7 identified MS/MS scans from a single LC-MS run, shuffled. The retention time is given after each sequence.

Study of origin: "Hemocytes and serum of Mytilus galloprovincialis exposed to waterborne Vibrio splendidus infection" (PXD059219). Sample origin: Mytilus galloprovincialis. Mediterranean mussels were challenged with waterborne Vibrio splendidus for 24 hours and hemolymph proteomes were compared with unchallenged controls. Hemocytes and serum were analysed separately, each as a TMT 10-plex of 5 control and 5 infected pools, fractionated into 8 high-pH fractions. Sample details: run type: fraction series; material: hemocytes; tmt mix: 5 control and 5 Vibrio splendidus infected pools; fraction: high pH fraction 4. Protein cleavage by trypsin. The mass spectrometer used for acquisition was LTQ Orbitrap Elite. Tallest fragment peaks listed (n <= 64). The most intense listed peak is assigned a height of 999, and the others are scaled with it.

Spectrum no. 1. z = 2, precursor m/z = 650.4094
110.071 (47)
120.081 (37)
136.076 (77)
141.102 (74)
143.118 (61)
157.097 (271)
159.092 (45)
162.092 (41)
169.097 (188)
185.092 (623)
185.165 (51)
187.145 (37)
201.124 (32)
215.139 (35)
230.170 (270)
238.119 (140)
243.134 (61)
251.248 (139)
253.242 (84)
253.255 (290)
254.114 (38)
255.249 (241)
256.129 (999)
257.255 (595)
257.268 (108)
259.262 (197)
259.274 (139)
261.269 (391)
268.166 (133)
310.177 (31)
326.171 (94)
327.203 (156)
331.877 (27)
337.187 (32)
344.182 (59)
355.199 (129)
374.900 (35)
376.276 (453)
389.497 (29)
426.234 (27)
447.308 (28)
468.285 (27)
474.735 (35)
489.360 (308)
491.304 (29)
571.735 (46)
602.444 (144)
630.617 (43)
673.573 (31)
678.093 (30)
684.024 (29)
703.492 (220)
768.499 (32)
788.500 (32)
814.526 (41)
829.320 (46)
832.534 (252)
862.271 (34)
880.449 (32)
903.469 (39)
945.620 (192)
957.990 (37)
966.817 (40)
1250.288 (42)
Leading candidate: SPAVIETILK[TMT6plex]
Match confidence: very high
Assignments:
mz,ion
376.276,y(1) +K[TMT6plex]
489.360,y(2) +L
602.444,y(3) +I
703.492,y(4) +T
832.534,y(5) +E
945.620,y(6) +I
185.092,b(2) +SP
256.129,b(3) +A
355.199,b(4) +V
468.285,b(5) +I
814.526,y(5)-H2O
238.119,b(3)-H2O
337.187,b(4)-H2O
157.097,a(2)
327.203,a(4)
141.102,int PA-CO
169.097,int PA
187.145,int TI-CO
215.139,int TI
243.134,int IE
268.166,int PAV
326.171,int IET-H2O
344.182,int IET
230.170,intact tag
Elution time: 122.2 minutes

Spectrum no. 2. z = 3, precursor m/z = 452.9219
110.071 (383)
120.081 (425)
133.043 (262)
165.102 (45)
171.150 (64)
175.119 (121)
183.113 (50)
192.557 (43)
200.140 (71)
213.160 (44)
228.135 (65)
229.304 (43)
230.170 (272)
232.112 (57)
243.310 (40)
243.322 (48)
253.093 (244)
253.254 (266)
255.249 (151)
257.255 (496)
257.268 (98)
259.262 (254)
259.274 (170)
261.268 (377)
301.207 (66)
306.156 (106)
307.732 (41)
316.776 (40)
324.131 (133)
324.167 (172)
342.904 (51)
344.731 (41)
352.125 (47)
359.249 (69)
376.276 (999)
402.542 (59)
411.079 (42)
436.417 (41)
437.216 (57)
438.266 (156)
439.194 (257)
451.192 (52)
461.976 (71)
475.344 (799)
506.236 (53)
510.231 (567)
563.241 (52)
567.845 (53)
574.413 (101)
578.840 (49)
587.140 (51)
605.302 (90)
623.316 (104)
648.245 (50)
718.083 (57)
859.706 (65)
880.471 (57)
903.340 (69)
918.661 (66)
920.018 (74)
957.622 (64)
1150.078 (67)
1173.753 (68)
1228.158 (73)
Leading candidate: SVHDALC[Carbamidomethyl]VVK[TMT6plex]
Match confidence: very high
Assignments:
mz,ion
376.276,y(1) +K[TMT6plex]
475.344,y(2) +V
574.413,y(3) +V
324.167,b(3) +SVH
439.194,b(4) +D
510.231,b(5) +A
623.316,b(6) +L
359.249,y(1)-NH3
306.156,b(3)-H2O
605.302,b(6)-H2O
324.131,int HDA
437.216,int HDAL
110.071,imm. H
133.043,imm. C(cam)
230.170,intact tag
Elution time: 71.1 minutes

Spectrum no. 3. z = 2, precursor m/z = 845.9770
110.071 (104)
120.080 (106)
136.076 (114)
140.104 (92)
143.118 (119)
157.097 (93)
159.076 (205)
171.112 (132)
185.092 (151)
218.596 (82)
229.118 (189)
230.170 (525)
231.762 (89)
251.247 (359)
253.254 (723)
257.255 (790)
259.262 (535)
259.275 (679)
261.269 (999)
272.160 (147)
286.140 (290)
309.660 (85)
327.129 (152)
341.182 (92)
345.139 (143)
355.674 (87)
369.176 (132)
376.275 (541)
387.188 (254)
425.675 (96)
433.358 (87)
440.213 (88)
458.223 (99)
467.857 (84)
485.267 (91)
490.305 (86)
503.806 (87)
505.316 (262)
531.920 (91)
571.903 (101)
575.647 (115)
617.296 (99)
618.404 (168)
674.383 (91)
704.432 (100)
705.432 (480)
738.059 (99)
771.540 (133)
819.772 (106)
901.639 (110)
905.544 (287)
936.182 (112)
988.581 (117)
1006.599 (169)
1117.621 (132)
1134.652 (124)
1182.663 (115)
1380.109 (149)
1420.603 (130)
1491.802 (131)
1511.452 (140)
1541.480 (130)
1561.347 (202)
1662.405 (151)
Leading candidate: TGLDAVQTSISLEK[TMT6plex]
Match confidence: very high
Assignments:
mz,ion
376.275,y(1) +K[TMT6plex]
505.316,y(2) +E
618.404,y(3) +L
705.432,y(4) +S
905.544,y(6) +SI
1006.599,y(7) +T
503.806,y(7)++
1134.652,y(8) +Q
159.076,b(2) +TG
272.160,b(3) +L
387.188,b(4) +D
458.223,b(5) +A
988.581,y(7)-H2O
1117.621,y(8)-NH3
369.176,b(4)-H2O
440.213,b(5)-H2O
286.140,int GLD
230.170,intact tag
Elution time: 120.6 minutes

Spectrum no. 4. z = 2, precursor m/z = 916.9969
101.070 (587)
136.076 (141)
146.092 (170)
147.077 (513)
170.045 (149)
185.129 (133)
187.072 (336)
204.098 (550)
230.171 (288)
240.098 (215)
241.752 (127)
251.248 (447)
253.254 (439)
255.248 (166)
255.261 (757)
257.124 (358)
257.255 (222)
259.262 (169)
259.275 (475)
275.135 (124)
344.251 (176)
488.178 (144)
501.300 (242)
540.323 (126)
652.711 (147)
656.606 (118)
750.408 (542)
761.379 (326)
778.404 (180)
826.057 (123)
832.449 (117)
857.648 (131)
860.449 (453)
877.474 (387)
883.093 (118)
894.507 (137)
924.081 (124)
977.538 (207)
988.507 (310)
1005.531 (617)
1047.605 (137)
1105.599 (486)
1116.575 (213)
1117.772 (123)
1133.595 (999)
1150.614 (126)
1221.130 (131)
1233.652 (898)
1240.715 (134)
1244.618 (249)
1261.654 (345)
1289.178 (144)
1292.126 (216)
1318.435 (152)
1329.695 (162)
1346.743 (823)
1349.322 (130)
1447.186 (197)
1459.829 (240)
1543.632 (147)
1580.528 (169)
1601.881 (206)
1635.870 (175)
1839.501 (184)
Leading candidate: [TMT6plex]-RN[Deamidated]NYVQQQLLAAGQ
Match confidence: high
Lower-ranked matches: [TMT6plex]-RNN[Deamidated]YVQQQLLAAGQ, very low
Too few site-determining ions to place the modification firmly.
Assignments for the leading candidate:
mz,ion
147.077,y(1) +Q
204.098,y(2) +G
275.135,y(3) +A
501.300,b(2) +[TMT6plex]-RN[Deamidated]
778.404,b(4) +NY
877.474,b(5) +V
1005.531,b(6) +Q
1133.595,b(7) +Q
1261.654,b(8) +Q
187.072,y(2)-NH3
257.124,y(3)-H2O
761.379,b(4)-NH3
860.449,b(5)-NH3
988.507,b(6)-NH3
1116.575,b(7)-NH3
1244.618,b(8)-NH3
750.408,a(4)
977.538,a(6)
1105.599,a(7)
1233.652,a(8)
101.070,imm. Q
136.076,imm. Y
230.171,intact tag
Elution time: 102.8 minutes

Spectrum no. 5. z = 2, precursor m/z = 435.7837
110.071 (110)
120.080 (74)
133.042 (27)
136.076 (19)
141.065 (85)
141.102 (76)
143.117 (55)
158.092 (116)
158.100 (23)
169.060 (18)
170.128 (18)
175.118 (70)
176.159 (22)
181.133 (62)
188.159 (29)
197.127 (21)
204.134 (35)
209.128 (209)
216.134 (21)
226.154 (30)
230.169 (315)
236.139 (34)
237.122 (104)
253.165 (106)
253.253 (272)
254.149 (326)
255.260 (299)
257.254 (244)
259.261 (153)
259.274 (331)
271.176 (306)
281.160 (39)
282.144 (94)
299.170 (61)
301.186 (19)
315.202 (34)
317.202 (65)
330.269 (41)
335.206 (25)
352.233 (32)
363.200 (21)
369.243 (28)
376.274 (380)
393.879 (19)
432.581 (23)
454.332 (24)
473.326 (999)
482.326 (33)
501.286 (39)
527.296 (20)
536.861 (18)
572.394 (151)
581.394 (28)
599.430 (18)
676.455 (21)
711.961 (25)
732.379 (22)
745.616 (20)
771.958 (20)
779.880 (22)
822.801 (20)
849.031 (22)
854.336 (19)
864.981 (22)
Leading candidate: GAGLVPK[TMT6plex]
Match confidence: high
Assignments:
mz,ion
376.274,y(1) +K[TMT6plex]
473.326,y(2) +P
572.394,y(3) +V
299.170,b(4)
281.160,b(4)-H2O
158.092,a(3)
271.176,a(4)
230.169,intact tag
Elution time: 55.0 minutes

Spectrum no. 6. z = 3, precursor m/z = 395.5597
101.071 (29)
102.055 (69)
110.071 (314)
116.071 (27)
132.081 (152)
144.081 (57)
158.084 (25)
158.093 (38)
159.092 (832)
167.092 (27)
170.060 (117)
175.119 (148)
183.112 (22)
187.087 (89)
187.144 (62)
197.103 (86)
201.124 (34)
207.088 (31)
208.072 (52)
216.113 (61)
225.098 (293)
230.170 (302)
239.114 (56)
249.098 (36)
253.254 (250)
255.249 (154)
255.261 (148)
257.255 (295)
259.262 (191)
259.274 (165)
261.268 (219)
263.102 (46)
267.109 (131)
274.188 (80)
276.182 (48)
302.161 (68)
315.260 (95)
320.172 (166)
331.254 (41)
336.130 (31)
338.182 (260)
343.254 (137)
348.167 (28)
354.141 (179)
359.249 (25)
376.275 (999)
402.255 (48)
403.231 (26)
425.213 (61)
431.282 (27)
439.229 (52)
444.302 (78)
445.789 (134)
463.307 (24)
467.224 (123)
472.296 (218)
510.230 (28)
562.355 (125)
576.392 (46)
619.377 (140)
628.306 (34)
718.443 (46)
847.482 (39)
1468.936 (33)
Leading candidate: LSHEVGWK[TMT6plex]
Match confidence: very high
Assignments:
mz,ion
376.275,y(1) +K[TMT6plex]
562.355,y(2) +W
619.377,y(3) +G
718.443,y(4) +V
847.482,y(5) +E
201.124,b(2) +LS
338.182,b(3) +H
467.224,b(4) +E
359.249,y(1)-NH3
183.112,b(2)-H2O
320.172,b(3)-H2O
439.229,a(4)
336.130,int SHE-H2O
354.141,int SHE
102.055,imm. E
110.071,imm. H
159.092,imm. W
230.170,intact tag
Elution time: 56.4 minutes

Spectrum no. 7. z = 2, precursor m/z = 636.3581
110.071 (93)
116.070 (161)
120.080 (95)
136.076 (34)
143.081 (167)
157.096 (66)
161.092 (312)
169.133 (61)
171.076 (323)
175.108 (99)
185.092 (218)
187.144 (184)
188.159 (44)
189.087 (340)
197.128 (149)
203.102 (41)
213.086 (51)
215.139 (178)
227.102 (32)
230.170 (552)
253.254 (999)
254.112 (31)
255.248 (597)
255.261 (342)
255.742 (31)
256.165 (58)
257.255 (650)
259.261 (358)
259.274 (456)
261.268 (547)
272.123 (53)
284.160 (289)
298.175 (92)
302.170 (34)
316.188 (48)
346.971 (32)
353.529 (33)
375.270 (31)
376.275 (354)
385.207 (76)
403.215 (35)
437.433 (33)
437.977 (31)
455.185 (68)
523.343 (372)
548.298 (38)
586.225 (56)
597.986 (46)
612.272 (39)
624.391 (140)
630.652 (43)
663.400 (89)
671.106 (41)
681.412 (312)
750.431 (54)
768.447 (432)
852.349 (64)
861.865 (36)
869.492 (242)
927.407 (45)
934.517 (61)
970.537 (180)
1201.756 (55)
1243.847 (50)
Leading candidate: STLTTSGTFK[TMT6plex]
Match confidence: very high
Assignments:
mz,ion
376.275,y(1) +K[TMT6plex]
523.343,y(2) +F
624.391,y(3) +T
681.412,y(4) +G
768.447,y(5) +S
869.492,y(6) +T
970.537,y(7) +T
189.087,b(2) +ST
302.170,b(3) +L
403.215,b(4) +T
663.400,y(4)-H2O
750.431,y(5)-H2O
171.076,b(2)-H2O
284.160,b(3)-H2O
385.207,b(4)-H2O
161.092,a(2)
298.175,int TLT-H2O
316.188,int TLT
120.080,imm. F
230.170,intact tag
Elution time: 71.8 minutes